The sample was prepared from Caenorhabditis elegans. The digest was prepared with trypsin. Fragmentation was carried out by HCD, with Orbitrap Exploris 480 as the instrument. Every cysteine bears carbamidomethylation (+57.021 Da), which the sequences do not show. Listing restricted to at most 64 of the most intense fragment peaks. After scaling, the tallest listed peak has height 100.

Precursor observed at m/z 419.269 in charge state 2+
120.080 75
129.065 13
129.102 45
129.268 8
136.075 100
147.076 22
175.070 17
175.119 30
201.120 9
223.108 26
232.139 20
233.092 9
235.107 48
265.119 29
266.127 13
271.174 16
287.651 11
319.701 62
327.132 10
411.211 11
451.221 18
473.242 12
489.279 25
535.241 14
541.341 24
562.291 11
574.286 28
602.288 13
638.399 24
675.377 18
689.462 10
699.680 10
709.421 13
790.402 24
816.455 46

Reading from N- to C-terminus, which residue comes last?
Arginine, written R.

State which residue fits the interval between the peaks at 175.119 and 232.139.
The observed gap, 57.020, agrees with the residue mass of glycine (G), 57.021.

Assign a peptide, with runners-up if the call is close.
KAPPLVGR (95%)

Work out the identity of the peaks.
319.701 y6 2+, 175.119 y1, 541.341 y5, 638.399 y6, 232.139 y2, 271.174 y5 2+, 709.421 y7

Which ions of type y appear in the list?
y1, y2, y5, y6 and y7.

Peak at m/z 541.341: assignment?
m/z 541.341 is y5: the last 5 residues (PLVGR), charge 1+.

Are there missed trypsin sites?
Total missed: 1 (after K1).